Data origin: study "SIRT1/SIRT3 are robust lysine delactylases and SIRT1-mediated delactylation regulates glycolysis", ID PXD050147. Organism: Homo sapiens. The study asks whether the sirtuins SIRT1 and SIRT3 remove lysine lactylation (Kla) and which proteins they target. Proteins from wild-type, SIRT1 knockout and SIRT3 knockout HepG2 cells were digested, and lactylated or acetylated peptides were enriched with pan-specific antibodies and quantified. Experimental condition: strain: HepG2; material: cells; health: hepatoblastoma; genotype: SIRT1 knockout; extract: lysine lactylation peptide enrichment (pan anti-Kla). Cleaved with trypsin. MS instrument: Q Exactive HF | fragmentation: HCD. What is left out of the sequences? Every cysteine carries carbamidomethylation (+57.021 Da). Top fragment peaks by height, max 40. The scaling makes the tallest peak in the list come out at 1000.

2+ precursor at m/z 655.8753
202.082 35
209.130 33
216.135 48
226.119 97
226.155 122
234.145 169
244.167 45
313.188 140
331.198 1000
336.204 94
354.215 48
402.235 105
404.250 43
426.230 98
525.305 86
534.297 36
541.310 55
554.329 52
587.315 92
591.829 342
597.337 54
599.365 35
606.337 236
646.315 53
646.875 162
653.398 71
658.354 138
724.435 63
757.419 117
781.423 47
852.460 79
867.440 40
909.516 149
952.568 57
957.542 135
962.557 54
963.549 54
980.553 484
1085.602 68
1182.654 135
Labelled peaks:
234.145  y2 +SK
331.198  y3 +P
402.235  y4 +A
587.315  y7 +GGA
658.354  y8 +A
757.419  y9 +V
957.542  y10 +K[Lactyl]
1085.602  y11 +Q
1182.654  y12 +P
591.829  y12^2+
226.155  b2 +KP
354.215  b3 +Q
554.329  b4 +K[Lactyl]
653.398  b5 +V
724.435  b6 +A
909.516  b9 +GGA
980.553  b10 +A
216.135  y2-H2O
313.188  y3-H2O
534.297  y11-H2O^2+
209.130  b2-NH3
336.204  b3-H2O
646.875  precursor-H2O^2+
226.119  int PQ
525.305  int PQK[Lactyl]V
Best match: KPQK[Lactyl]VAGGAAPSK (probable)
Molecular formula: C57H99N17O18
Calculated mass: 1309.7354 Da
Bonds covered: 9 of 12
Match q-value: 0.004
Protein match: Nucleolar and coiled-body phosphoprotein 1 (NOLC1, Q14978)
Protein positions: 493-505
Taxon: Homo sapiens
Residues whose order the peaks leave open: G7-A9, S12-K13